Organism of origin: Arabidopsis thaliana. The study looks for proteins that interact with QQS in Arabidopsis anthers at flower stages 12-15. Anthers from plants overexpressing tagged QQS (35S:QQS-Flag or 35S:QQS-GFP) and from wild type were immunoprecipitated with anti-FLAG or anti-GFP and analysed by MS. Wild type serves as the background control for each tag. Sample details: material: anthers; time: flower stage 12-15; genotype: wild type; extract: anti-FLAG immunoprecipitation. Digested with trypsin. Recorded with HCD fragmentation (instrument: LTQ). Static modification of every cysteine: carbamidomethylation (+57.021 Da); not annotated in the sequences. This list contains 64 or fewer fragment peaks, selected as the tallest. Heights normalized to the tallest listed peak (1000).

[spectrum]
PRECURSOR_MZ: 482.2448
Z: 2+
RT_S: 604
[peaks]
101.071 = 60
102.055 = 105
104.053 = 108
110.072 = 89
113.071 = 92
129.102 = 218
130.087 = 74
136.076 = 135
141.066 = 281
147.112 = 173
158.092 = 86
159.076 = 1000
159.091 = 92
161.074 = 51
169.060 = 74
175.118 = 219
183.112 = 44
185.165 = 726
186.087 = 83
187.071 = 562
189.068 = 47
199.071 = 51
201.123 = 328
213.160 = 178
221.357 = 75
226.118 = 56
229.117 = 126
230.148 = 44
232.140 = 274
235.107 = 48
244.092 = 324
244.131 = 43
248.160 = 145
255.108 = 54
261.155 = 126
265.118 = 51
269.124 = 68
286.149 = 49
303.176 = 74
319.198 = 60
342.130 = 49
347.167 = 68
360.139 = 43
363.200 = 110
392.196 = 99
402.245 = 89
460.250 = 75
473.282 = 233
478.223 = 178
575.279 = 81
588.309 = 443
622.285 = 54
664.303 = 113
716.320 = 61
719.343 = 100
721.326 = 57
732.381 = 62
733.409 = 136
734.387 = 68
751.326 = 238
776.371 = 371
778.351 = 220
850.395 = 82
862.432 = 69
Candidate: LVETEMNK 90%
Mods: none
Elemental formula: C40H70N10O15S
Calculated mass: 962.4743 Da
Precursor mass error: +0.8 ppm
Share of listed intensity explained: 23%
Backbone bonds with an ion: 6 of 7
Observed mass: 962.475 Da
Cleavage: one end was not made by the enzyme
Stretches of unproven order: T4-E5
Assigned peaks:
ion	m/z
E immonium	102.055
M immonium	104.053
y(1)-H2O	129.102
y(1)-NH3	130.087
y(1)	147.112
a(2)	185.165
b(2)	213.160
y(2)-NH3	244.131
y(2)	261.155
y(3)	392.196
y(5)	622.285
y(6)	751.326
y(7)	850.395